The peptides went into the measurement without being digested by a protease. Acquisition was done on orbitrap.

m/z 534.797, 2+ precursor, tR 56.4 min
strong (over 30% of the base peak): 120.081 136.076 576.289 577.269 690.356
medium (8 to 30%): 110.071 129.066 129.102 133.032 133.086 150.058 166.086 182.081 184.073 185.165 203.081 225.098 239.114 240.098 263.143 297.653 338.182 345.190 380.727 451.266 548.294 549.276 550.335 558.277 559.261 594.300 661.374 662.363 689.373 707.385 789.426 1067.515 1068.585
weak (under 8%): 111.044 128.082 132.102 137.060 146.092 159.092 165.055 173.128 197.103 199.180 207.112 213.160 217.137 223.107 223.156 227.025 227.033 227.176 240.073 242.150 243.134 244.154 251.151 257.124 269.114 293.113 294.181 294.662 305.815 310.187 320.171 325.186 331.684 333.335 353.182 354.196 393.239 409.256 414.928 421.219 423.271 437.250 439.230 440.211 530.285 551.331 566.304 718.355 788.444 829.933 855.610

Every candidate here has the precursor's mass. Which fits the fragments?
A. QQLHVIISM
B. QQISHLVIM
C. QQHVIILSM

Pick B, QQISHLVIM.

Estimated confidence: 0.99
Fragment ions:
mz,ion
110.071,Imm-H
150.058,y1
185.165,internal LV-CO
197.103,internal SH-CO
213.160,internal LV
223.156,internal HL-CO
225.098,internal SH
239.114,b2-H2O
240.098,b2-NH3
242.150,internal QI
251.151,internal HL
257.124,b2
263.143,y2
297.653,b5^2
320.171,internal ISH-H2O
338.182,internal ISH
345.190,b6-H2O^2
353.182,b3-NH3
354.196,b6^2
437.250,internal SHLV
439.230,b4-H2O
440.211,b4-NH3
451.266,b8-H2O^2
566.304,a5
576.289,b5-H2O
577.269,b5-NH3
594.300,b5
689.373,b6-H2O
690.356,b6-NH3
707.385,b6
788.444,b7-H2O
789.426,b7-NH3
1068.585,precursor